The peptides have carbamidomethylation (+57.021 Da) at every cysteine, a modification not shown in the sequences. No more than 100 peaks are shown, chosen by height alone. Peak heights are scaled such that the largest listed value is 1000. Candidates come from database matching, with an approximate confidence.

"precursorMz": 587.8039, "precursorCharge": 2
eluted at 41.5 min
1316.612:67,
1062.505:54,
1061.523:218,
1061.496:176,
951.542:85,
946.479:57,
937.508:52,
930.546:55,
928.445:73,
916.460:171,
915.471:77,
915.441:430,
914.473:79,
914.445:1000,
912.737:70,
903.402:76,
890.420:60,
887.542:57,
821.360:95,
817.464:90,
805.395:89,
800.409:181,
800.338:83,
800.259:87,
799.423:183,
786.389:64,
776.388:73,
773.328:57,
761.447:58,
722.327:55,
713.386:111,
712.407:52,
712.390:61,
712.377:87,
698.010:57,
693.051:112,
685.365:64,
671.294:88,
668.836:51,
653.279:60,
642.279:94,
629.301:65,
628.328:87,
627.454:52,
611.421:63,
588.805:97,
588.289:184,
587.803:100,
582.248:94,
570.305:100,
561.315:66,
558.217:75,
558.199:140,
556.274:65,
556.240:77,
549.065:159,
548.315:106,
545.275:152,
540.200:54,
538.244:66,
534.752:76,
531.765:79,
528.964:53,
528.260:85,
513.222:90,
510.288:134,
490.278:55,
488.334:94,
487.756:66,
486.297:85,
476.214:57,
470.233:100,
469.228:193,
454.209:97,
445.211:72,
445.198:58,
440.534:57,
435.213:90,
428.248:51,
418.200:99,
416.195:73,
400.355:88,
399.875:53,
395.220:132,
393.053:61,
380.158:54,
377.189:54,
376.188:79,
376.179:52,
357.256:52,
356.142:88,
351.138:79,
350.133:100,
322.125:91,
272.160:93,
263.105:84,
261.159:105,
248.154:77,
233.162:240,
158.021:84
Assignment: IFDSPEELPK [very high, 99%]
Chemical formula: C54H83N11O18
Precursor mass error: +1.3 ppm
Bonds covered: 6 of 9
Taxon: Homo sapiens
Observed mass: 1173.593 Da
Residues whose order the peaks leave open: P5-E6, L8-K10
Fragment annotation:
mz,ion
914.445,y8
915.441,y8 isotope
233.162,a2
1061.523,y9
469.228,PEEL internal
799.423,y7
261.159,b2
350.133,FDS internal
470.233,PEEL internal isotope
587.803,parent 2+
671.294,b6-H2O
486.297,y4
800.338,b7-H2O
376.188,b3
445.211,b4-H2O
712.390,y6
357.256,y3

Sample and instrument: The sample was taken from Homo sapiens. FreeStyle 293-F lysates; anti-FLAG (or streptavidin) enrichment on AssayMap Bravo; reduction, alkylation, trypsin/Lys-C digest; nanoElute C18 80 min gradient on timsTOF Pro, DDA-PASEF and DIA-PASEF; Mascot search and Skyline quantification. Conditions of this sample: strain: FreeStyle 293-F; material: cells; treatment: vehicle (DMSO); time: 10 min. Proteolysis was carried out with trypsin.